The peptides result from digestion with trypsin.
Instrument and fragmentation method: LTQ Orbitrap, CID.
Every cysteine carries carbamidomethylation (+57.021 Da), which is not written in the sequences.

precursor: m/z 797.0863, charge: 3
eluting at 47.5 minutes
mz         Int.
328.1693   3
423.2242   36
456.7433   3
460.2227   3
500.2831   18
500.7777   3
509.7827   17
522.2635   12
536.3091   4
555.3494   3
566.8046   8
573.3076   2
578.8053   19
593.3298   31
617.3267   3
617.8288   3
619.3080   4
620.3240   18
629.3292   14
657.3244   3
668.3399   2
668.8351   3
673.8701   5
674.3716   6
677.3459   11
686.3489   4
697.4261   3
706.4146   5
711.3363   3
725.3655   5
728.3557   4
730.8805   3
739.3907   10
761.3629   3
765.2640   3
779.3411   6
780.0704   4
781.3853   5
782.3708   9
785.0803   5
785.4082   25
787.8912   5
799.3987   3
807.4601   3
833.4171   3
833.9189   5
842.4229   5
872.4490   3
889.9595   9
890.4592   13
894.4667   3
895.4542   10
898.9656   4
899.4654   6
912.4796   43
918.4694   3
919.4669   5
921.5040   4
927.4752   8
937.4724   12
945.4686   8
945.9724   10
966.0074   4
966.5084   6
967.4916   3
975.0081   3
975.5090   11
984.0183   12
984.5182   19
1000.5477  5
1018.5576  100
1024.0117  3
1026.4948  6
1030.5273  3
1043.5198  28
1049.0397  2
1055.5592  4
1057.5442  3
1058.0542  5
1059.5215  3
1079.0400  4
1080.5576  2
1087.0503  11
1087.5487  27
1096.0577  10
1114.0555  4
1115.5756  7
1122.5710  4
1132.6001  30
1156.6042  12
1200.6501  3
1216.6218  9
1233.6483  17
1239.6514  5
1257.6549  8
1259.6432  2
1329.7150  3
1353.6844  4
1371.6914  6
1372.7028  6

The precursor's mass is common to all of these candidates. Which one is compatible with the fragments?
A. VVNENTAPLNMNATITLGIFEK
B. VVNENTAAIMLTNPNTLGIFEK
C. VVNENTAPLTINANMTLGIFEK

The answer is B, VVNENTAAIMLTNPNTLGIFEK. Matches among the b and y ions: 8 for A, 23 for B and 9 for C.

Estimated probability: 0.99
Assignments: 423.2242 y3 | 536.3091 y4 | 593.3298 y5 | 706.4146 y6 | 807.4601 y7 | 921.5040 y8 | 1018.5576 y9 | 509.7827 y9++ | 1132.6001 y10 | 566.8046 y10++ | 1233.6483 y11 | 617.3267 y11++ | 673.8701 y12++ | 739.3907 y13++ | 1096.0577 y20++ | 657.3244 b6 | 728.3557 b7 | 799.3987 b8 | 912.4796 b9 | 1043.5198 b10 | 1156.6042 b11 | 1257.6549 b12 | 1371.6914 b13 | 1000.5477 y9-H2O | 500.7777 y9-H2O++ | 1115.5756 y10-NH3 | 1216.6218 y11-NH3 | 1329.7150 y12-NH3 | 730.8805 y13-NH3++ | 966.0074 y18-NH3++ | 1030.5273 y19-NH3++ | 1087.0503 y20-H2O++ | 1087.5487 y20-NH3++ | 711.3363 b7-NH3 | 781.3853 b8-H2O | 782.3708 b8-NH3 | 894.4667 b9-H2O | 895.4542 b9-NH3 | 1026.4948 b10-NH3 | 1239.6514 b12-H2O | 1353.6844 b13-H2O | 629.3292 a6 | 460.2227 internal MLTN | 617.8288 y11++ 13C | 674.3716 y12++ 13C | 966.5084 y18-NH3++ 13C | 1372.7028 b13 13C